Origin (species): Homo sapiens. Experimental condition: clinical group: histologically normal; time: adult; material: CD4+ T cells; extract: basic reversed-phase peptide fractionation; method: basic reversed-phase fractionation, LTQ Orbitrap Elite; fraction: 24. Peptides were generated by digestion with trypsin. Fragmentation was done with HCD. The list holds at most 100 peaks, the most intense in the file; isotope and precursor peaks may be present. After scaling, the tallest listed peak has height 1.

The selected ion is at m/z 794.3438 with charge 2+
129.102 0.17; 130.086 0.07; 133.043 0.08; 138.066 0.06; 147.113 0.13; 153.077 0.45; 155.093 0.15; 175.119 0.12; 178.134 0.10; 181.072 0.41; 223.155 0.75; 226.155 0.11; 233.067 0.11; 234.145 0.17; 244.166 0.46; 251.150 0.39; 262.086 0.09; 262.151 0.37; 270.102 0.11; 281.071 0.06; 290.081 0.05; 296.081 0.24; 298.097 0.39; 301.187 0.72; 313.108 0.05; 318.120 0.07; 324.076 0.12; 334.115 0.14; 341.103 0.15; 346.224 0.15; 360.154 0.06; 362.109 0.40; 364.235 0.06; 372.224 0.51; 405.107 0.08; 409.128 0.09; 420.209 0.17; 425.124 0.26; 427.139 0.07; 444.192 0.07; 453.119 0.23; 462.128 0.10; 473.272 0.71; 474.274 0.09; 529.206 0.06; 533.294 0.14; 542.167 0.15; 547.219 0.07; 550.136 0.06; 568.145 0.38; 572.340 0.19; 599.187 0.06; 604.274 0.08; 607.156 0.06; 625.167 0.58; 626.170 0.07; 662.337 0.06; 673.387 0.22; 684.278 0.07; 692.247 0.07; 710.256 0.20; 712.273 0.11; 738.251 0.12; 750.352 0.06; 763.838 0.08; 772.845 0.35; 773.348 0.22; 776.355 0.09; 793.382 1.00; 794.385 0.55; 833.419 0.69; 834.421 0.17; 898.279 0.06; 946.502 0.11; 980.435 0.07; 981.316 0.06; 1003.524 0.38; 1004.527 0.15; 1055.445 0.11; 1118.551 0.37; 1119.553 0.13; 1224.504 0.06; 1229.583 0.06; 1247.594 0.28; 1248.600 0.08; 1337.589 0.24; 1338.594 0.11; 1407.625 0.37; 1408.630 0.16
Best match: (carb)-HC(cam)EDGIC(cam)TVTAGPK
Confidence in the match: 90%
Next best: none
Molecular formula: C63H102N20O24S2; Mass error: -5.5 ppm; Backbone bonds with an ion: 13 of 13; Protein match: Nuclear factor NF-kappa-B p105 subunit (NFKB1, P19838); Taxon: Homo sapiens; Precursor neutral mass: 1586.673 Da; Order not fixed by the main ion series: none
Annotation: [(129.102, "y1-18"), (130.086, "y1-17"), (133.043, "imm(C(cam))"), (147.113, "y1"), (153.077, "a1"), (181.072, "b1"), (226.155, "y2-18"), (244.166, "y2"), (262.086, "C(cam)T internal"), (290.081, "C(cam)E internal"), (301.187, "y3"), (313.108, "a2"), (341.103, "b2"), (372.224, "y4"), (405.107, "C(cam)ED internal"), (462.128, "C(cam)EDG internal"), (473.272, "y5"), (474.274, "y5 isotope"), (572.340, "y6"), (673.387, "y7"), (833.419, "y8"), (834.421, "y8 isotope"), (946.502, "y9"), (1003.524, "y10"), (1004.527, "y10 isotope"), (1118.551, "y11"), (1119.553, "y11 isotope"), (1229.583, "y12-18"), (1247.594, "y12"), (1248.600, "y12 isotope"), (1407.625, "y13"), (1408.630, "y13 isotope")]
Likely co-fragmented peptide: HILEDSC(cam)AELGESK [z=2] - y2 234.145, b2 251.150, b3 364.235, y4 420.209, y5 533.294, y6 662.337, y9 980.435, b9 1055.445, y11 1224.504, y12 1337.589